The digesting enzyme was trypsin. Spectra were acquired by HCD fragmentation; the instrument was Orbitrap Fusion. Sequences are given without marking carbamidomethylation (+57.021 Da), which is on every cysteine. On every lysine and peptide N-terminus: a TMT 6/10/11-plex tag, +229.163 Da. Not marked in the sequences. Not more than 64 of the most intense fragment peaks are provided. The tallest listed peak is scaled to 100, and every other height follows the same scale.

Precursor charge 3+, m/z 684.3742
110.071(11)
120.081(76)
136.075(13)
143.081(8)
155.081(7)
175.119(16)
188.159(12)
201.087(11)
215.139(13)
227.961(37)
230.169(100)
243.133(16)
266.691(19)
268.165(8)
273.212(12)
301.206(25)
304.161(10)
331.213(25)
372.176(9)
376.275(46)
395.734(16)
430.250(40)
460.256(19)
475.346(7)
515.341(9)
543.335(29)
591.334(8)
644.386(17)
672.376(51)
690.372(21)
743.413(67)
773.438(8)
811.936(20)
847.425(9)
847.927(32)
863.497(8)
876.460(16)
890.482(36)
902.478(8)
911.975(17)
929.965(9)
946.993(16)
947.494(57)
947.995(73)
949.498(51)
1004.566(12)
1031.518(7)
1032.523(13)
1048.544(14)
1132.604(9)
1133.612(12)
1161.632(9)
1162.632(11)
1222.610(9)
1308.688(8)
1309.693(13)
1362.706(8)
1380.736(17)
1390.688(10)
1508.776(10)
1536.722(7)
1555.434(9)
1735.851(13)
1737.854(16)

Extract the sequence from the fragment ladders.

A neutral mass of 2050.101 Da follows from the precursor at m/z 684.3742 with charge 3+.

Reading from the C-terminal end, the y series starts at water plus a proton (19.018):
y1 376.275: +357.257 = K(+229.16)
y(n) 1048.544: +672.269 = unidentified residues
y(n) 1161.632: +113.088 = L/I
y(n) 1308.688: +147.056 = F
y(n) 1508.776: +200.088 = possibly A + E
MH+ exceeds the last y ion by 542.33, corresponding to unidentified residues

Series: b; read from: N-terminus; start: a proton (1.007):
b1 301.206: +300.199 = A with the terminal +229.16
b2 430.250: +129.044 = E
b3 543.335: +113.085 = L/I
b4 672.376: +129.041 = E
b5 743.413: +71.037 = A
b6 890.482: +147.069 = F
b8 1132.604: +242.122 = possibly E + L/I
b10 1390.688: +258.084 = maybe E + E
Remainder from the last b ion to MH+ minus water: 642.41 = unidentified residues

Between the cleavages of b 1132.604 and y 1048.544, by the precursor mass: 129.03 = E
Between the cleavages of b 1390.688 and y 376.275, by the precursor mass: 285.15 = possibly E + R, or V + W

Together the steps give AELEAFLE[258.084 Da][285.15 Da]K, with each open stretch written as its mass. L = Leu or Ile.

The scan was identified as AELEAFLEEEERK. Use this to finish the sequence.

258.084 = EE (calculated 258.085)
285.15 = ER (calculated 285.144)
Its calculated mass is 2050.099 Da, and the precursor gives 2050.101.

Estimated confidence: near certain, 99%
Peaks accounted for: intact tag 230.169, Imm-F 120.081, b_5 743.413, b_4 672.376, y_1 376.275, b_2 430.250, b_6 890.482, b_3 543.335, y_3++ 331.213, b_1 301.206, y_9++ 690.372, y_5++ 460.256, y_2++ 266.691, y_3-NH3 644.386, int EL 243.133, y_4++ 395.734, y_6 1048.544, int EL-CO 215.139, a_1 273.212, b_8 M+1 1133.612, y_7 M+1 1162.632, int EA 201.087, y_10 1508.776, b_10 1390.688, a_3 515.341, b_8 1132.604, int ELE 372.176, y_7 1161.632, y_9-NH3 1362.706, y_8 1308.688, y_4-NH3 773.438, y_5-NH3 902.478, y_6-NH3 1031.518